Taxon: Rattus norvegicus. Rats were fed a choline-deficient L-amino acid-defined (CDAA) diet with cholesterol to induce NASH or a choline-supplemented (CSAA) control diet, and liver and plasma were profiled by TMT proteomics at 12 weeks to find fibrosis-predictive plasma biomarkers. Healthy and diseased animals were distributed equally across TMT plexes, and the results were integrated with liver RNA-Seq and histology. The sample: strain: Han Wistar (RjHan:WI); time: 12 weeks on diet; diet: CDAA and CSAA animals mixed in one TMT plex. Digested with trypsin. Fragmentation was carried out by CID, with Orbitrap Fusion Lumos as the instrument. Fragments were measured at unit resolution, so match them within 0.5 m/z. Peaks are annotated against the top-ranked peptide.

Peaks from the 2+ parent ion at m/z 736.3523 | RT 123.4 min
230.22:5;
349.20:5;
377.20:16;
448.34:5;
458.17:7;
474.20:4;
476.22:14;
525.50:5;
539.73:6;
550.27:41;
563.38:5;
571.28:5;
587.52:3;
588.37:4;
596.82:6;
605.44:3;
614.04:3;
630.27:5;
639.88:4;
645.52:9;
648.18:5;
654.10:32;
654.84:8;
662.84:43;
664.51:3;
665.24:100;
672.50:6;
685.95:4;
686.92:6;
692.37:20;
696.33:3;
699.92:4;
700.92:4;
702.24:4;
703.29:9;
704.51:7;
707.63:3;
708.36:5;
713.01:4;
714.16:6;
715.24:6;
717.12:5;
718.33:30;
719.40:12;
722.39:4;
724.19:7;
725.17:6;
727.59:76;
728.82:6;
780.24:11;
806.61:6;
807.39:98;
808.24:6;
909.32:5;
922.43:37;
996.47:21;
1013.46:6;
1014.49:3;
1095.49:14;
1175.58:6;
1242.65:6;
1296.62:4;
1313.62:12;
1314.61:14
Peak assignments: 665.24 [y5], 807.39 [b5], 727.59 [prec-18^2], 550.27 [y4], 922.43 [b6], 654.10 [b9^2], 996.47 [y8], 692.37 [b4], 377.20 [b1], 1095.49 [y9], 476.22 [b2], 780.24 [y6], 1175.58 [b8-17], 808.24 [b5 13C], 563.38 [b3], 448.34 [a2], 909.32 [y7], 349.20 [a1], 648.18 [y5-17], 664.51 [a4]
Matches: {"(+229.16)-FVSEDDRNNF": "99%"}
Calculated monoisotopic mass: 1470.6942 Da
Precursor error: -2.8 ppm
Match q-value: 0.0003
Species: Rattus norvegicus
Order not shown by the fragments: R7-N9